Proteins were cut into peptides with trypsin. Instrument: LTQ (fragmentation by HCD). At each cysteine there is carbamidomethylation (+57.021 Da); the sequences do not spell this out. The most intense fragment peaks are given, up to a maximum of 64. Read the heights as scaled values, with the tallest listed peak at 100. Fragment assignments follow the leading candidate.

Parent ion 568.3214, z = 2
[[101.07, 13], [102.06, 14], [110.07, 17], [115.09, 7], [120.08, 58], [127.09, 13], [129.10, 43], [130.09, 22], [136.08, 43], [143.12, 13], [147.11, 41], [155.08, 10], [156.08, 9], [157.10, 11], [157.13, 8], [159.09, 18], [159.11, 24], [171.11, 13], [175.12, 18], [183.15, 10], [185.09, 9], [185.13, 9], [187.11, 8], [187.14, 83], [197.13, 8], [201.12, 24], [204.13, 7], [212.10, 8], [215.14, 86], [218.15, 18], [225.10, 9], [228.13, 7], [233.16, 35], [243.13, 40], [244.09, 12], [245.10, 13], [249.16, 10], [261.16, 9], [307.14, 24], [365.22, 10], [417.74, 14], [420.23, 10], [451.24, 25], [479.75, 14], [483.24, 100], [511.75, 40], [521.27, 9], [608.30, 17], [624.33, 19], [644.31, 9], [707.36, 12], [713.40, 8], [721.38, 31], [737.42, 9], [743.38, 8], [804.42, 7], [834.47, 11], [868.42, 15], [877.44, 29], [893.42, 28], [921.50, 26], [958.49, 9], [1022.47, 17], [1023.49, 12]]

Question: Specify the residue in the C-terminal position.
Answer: Lysine, K.

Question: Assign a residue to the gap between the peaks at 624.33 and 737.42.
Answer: The gap amounts to 113.09; the matching residue is leucine or isoleucine (L/I) at residue mass 113.08.

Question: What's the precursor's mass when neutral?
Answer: It comes to 1134.628 Da, via (m/z − 1.00728) × 2.

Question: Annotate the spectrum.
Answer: 215.14: b(2); 187.14: a(2); 120.08: F immonium; 129.10: y(1)-H2O; 147.11: y(1); 921.50: y(8); 130.09: y(1)-NH3; 624.33: y(5); 417.74: y(7)++; 101.07: Q immonium; 834.47: y(7); 737.42: y(6); 197.13: b(2)-H2O

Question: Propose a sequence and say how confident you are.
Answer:
- TISPITFQTK, probability 99%

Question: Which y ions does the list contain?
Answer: y1, y5, y6, y7 and y8.

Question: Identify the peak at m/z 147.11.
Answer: The signal at m/z 147.11 corresponds to y(1), namely the last residue (K), charge 1+.

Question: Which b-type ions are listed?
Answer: b2.

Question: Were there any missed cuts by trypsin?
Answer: Count: 0.